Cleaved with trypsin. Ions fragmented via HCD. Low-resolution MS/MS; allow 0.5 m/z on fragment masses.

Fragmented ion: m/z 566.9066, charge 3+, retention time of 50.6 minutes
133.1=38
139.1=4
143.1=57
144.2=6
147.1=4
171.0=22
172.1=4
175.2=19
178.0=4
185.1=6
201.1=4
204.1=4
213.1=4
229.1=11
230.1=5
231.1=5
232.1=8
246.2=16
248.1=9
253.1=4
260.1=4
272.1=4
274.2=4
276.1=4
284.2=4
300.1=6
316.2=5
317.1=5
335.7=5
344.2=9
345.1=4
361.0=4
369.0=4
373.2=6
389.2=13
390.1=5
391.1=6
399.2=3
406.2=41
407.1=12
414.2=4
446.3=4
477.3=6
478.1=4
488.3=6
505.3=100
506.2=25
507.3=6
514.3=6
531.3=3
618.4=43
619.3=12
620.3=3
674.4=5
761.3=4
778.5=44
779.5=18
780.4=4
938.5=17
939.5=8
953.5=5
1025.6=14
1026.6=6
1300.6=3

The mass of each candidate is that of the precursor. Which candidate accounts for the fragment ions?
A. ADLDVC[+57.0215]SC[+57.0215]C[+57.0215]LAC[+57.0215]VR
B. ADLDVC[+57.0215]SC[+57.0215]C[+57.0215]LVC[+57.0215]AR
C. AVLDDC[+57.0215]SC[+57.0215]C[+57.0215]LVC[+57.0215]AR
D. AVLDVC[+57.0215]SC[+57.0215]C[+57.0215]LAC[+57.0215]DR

AVLDDC[+57.0215]SC[+57.0215]C[+57.0215]LVC[+57.0215]AR (C). Matched b and y ions: 13 for A, 14 for B, 17 for C and 6 for D.

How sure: firm, 99%
Assigned peaks: 175.2 (y1), 246.2 (y2), 406.2 (y3), 505.3 (y4), 618.4 (y5), 778.5 (y6), 938.5 (y7), 1025.6 (y8), 1300.6 (y10), 171.0 (b2), 284.2 (b3), 399.2 (b4), 514.3 (b5), 674.4 (b6), 229.1 (y2-NH3), 389.2 (y3-NH3), 488.3 (y4-NH3), 143.1 (a2), 407.1 (y3 isotope), 506.2 (y4 isotope), 619.3 (y5 isotope), 779.5 (y6 isotope), 939.5 (y7 isotope), 1026.6 (y8 isotope)